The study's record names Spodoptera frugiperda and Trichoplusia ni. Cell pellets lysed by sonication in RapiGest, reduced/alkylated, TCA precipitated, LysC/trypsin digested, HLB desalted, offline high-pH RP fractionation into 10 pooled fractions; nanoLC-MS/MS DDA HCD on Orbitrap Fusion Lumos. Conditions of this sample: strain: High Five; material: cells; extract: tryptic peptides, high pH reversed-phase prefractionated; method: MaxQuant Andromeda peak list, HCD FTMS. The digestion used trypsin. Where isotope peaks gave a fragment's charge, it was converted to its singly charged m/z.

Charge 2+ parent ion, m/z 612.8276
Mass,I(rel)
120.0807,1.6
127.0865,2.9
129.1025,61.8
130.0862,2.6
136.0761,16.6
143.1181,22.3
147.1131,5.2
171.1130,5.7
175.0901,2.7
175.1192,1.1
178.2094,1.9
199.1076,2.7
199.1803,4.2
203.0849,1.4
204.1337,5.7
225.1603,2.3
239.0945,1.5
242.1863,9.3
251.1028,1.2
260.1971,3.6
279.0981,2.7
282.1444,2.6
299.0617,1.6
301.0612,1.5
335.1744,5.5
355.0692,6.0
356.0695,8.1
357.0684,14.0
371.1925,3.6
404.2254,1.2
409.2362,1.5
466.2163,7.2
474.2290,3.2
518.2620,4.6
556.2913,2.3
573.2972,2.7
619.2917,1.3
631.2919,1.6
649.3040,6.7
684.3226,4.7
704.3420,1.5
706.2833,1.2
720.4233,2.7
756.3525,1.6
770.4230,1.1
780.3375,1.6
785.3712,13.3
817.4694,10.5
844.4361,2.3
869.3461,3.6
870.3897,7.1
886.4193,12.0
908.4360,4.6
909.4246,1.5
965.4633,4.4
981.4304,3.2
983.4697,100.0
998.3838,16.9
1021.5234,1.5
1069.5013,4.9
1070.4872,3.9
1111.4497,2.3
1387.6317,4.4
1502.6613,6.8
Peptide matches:
  LKPTTAFMMGK, very strong, 99%
PTMs: none | Elemental formula: C55H93N13O14S2 | Intensity explained: 56% | Cleavages seen: 9 of 10 | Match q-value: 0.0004 | Neutral mass: 1223.641 Da | Stretches of unproven order: A6-F7
Peak annotations:
983.4697 → y_9
129.1025 → y_1-H2O
785.3712 → y_7
886.4193 → y_8
242.1863 → b_2
466.2163 → y_4
649.3040 → PTTAFM internal
204.1337 → y_2
335.1744 → y_3
147.1131 → y_1
684.3226 → y_6
518.2620 → PTTAF internal
965.4633 → y_9-H2O
371.1925 → PTTA internal
130.0862 → y_1-NH3
225.1603 → b_2-NH3
556.2913 → y_10++
120.0807 → F immonium
1021.5234 → b_9